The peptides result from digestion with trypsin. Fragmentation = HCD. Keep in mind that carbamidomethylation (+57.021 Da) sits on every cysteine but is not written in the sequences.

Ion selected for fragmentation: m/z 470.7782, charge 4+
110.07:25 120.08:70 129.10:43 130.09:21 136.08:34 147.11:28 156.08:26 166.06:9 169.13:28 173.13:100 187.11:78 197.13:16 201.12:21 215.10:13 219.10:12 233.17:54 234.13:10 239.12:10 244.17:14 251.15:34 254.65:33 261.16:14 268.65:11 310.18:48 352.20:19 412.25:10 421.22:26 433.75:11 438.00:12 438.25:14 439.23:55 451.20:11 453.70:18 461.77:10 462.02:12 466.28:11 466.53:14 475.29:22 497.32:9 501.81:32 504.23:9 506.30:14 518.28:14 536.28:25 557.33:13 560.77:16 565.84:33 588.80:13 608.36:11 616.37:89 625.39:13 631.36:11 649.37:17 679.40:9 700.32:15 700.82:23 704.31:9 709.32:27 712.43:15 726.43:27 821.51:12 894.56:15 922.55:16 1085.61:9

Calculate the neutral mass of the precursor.
1879.084 Da, i.e. (m/z − 1.00728) × 4.

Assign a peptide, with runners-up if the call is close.
LHTSPLTQIRLNPVYK - firm

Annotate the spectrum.
147.11 y1
310.18 y2
506.30 y4
501.81 y8^2
565.84 y9^2
616.37 y10^2
251.15 b2
352.20 b3
439.23 b4
536.28 b5
268.65 b5^2
649.37 b6
129.10 y1-18
130.09 y1-17
557.33 y9-17^2
712.43 y12-18^2
421.22 b4-18
518.28 b5-18
631.36 b6-18
466.28 parent-18^4
466.53 parent-17^4
169.13 int(PV-28)
197.13 int(PV)
239.12 int(HT)
497.32 int(IRLN)
110.07 imm. H
136.08 imm. Y

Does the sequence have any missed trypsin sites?
The sequence shows 1: after R10.